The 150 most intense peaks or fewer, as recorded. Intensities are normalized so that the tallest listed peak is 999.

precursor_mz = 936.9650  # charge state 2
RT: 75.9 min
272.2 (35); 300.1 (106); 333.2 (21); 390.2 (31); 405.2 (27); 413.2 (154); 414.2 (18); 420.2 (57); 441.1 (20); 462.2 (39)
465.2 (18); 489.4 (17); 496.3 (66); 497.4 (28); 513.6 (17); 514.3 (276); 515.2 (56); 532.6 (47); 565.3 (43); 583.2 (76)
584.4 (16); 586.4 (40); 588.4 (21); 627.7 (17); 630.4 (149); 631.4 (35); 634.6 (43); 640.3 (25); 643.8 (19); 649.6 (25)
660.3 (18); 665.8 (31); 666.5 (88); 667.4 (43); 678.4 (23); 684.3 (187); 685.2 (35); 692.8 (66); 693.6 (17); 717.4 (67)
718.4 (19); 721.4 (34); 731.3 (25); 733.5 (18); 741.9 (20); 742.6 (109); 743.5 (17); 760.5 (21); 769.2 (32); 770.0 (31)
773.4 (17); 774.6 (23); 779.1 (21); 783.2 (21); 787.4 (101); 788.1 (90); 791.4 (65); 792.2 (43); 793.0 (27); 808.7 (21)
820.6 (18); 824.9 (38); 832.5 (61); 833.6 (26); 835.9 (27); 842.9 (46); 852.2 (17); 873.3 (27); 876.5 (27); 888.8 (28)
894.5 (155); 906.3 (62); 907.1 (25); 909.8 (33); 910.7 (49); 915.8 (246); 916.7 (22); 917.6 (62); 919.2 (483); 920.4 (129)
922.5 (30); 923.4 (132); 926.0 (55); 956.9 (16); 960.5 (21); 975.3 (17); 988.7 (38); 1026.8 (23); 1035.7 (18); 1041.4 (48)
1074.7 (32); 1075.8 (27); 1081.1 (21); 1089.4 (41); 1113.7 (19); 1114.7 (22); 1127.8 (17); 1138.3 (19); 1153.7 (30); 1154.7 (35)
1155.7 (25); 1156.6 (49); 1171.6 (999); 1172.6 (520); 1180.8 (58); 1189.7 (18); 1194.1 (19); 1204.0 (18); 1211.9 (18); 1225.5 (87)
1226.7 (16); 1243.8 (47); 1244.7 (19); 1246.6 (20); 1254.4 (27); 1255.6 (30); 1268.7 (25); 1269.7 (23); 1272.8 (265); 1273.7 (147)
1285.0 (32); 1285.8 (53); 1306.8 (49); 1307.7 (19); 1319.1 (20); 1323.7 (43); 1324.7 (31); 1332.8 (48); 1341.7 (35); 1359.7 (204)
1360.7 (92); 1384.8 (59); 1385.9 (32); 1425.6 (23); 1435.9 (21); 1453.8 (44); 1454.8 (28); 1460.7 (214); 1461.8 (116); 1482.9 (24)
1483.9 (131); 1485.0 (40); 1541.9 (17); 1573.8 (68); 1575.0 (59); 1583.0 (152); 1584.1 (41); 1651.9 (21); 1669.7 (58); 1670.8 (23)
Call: [Carbamidomethyl]-LEITSTPNQDSPLSEGK
Posterior probability: 0.65
Runners-up: none of these (0.35)
Neutral mass: 1871.915 Da
Assignments: 1171.6 y11+, 1172.6 y11+ isotope, 514.3 b4+, 1272.8 y12+, 1460.7 y14+, 1359.7 y13+, 684.3 b6-H2O+, 413.2 b3+, 630.4 y6+, 1273.7 y12+ isotope, 1461.8 y14+ isotope, 300.1 b2+, 787.4 y15++, 1360.7 y13+ isotope, 1225.5 b11-H2O+, 583.2 b5-H2O+, 1573.8 y15+, 717.4 y7+, 496.3 b4-H2O+, 832.5 y8+, 1575.0 y15+ isotope, 1669.7 b15+, 420.2 y4+, 1156.6 b10+, 1453.8 b13+, 1323.7 b12-NH3+, 272.2 a2+, 685.2 b6-H2O+ isotope, 1341.7 y13-H2O+, 631.4 y6+ isotope, 1324.7 b12-NH3+ isotope, 1255.6 y12-NH3+, 1454.8 b13+ isotope, 497.4 b4-H2O+ isotope, 833.6 y8+ isotope, 1670.8 b15+ isotope, 960.5 y9+, 333.2 y3+, 718.4 y7+ isotope, 414.2 b3+ isotope, 1226.7 b11-H2O+ isotope, 584.4 b5-H2O+ isotope

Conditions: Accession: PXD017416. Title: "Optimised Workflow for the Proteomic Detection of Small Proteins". The sample was taken from Bacillus subtilis subsp. subtilis str. 168. Sample conditions: strain: 168 trp+; material: cells; extract: Lys-C digest; method: LTQ Orbitrap Elite, CID. For these spectra the fragmentation method was CID. Fragment m/z values are accurate only to about 0.5.